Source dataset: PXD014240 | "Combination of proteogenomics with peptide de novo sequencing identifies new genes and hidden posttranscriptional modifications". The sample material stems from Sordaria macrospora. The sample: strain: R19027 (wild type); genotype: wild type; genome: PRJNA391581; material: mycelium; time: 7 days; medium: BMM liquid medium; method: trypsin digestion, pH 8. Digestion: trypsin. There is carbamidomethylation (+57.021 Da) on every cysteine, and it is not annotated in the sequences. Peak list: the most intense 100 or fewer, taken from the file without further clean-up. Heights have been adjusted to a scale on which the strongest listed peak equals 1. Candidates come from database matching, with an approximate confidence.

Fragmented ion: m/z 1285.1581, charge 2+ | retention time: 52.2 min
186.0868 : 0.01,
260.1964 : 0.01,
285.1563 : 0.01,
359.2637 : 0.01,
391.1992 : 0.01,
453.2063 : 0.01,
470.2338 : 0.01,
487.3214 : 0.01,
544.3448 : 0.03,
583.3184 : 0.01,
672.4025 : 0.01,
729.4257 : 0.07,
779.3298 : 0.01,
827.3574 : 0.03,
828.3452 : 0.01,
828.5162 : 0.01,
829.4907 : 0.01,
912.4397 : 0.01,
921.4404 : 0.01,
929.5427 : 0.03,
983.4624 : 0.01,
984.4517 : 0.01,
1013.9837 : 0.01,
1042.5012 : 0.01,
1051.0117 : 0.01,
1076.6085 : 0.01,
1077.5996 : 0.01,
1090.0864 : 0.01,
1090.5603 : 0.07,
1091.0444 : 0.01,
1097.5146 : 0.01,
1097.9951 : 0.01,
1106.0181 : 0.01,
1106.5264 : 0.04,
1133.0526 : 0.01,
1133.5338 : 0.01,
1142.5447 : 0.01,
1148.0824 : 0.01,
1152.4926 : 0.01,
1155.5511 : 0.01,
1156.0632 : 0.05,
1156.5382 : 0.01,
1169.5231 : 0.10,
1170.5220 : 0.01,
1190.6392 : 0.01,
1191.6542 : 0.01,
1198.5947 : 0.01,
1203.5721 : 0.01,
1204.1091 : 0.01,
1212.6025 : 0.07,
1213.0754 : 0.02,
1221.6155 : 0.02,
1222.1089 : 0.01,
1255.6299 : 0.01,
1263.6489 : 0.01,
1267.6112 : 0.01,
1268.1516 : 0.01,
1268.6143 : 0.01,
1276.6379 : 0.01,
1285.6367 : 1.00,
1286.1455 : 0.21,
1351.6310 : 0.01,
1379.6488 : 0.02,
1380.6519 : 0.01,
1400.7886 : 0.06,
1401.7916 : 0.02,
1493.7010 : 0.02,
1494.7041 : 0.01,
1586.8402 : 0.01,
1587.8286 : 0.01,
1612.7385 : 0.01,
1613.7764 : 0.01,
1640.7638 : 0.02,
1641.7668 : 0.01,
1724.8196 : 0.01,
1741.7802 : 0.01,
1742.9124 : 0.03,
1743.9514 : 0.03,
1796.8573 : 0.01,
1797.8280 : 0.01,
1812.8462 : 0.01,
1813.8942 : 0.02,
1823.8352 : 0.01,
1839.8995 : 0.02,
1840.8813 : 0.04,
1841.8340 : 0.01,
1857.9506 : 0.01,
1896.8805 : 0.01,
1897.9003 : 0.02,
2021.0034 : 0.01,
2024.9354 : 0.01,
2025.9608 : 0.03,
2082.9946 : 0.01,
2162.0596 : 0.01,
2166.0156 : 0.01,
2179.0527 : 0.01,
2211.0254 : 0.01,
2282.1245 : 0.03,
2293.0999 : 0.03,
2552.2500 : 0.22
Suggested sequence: KFDASYDRGEPLNFTVGQGQVIK
Probability: 0.99
Alternative assignments: none in contention
PTMs: none; Monoisotopic mass: 2568.2973 Da; Precursor error: +1.7 ppm; Bond coverage: 14 of 22; Protein's organism: Sordaria macrospora; Neutral mass: 2568.302 Da; Order not fixed by the main ion series: K1-D3, A4-Y6, G9-E10, P11-L12, T15-V16, I22-K23
Peak annotations: 1169.52 = b10; 729.43 = y7; 1212.60 = y22-NH3 2+; 1400.79 = y13; 1840.88 = b16; 544.34 = y5; 2293.10 = b21-NH3; 929.54 = y9; 827.36 = b7; 2025.96 = b18; 1379.65 = b12; 1493.70 = b13; 1401.79 = y13 iso1; 1640.76 = b14; 1897.90 = b17; 1641.77 = b14 iso1; 1190.64 = y11; 359.26 = y3; 2082.99 = b19; 2211.03 = b20; 1076.61 = y10; 1106.02 = b20 2+; 983.46 = b8; 1152.49 = b10-NH3; 285.16 = internal VGQ; 391.20 = b3; 1097.51 = b20-NH3 2+; 2162.06 = y20-NH3; 912.44 = b16-NH3 2+; 186.09 = internal GQ; 1155.55 = b21 2+; 1494.70 = b13 iso1; 1170.52 = b10 iso1; 260.20 = y2; 1857.95 = y17; 1203.57 = b22-NH3 2+; 1380.65 = b12 iso1; 487.32 = y4; 1823.84 = b16-NH3; 672.40 = y6; 1276.64 = prec-NH3 2+; 1586.84 = y15